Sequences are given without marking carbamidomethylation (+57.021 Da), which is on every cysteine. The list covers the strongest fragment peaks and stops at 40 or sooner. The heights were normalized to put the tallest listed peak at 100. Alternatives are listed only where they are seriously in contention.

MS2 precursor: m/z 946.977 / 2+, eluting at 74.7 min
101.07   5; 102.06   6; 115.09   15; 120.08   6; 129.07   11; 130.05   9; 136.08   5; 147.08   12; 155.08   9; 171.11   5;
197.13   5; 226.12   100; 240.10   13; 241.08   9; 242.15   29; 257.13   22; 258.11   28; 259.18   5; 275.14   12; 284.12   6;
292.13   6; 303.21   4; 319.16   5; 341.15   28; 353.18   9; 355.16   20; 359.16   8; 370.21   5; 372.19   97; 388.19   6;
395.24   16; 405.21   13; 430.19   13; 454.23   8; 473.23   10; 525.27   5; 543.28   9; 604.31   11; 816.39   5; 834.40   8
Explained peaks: 147.08 is y1 | 275.14 is y2 | 372.19 is y3 | 473.23 is y4 | 430.19 is b4 | 543.28 is b5 | 834.40 is b7 | 129.07 is y1-18 | 130.05 is y1-17 | 257.13 is y2-18 | 258.11 is y2-17 | 355.16 is y3-17 | 155.08 is b2-18 | 284.12 is b3-18 | 525.27 is b5-18 | 816.39 is b7-18 | 226.12 is internal PQ | 242.15 is internal QI | 292.13 is internal QY | 341.15 is internal TEQ-18 | 359.16 is internal TEQ | 370.21 is internal QIQ | 405.21 is internal IQY | 102.06 is E immonium | 136.08 is Y immonium
ID: ATEQIQYILQTMTPQQ
Confidence: good, 90%
Also possible: none found
Elemental formula: C82H133N21O28S; Calculated monoisotopic mass: 1891.9350 Da; Cleavages seen: 7 of 15; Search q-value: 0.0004; Precursor neutral mass: 1891.939 Da

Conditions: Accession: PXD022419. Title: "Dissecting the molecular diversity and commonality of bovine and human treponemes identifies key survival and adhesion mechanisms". Sample details: material: cell pellet. Digestion enzyme: trypsin. For these measurements the instrument was Q Exactive.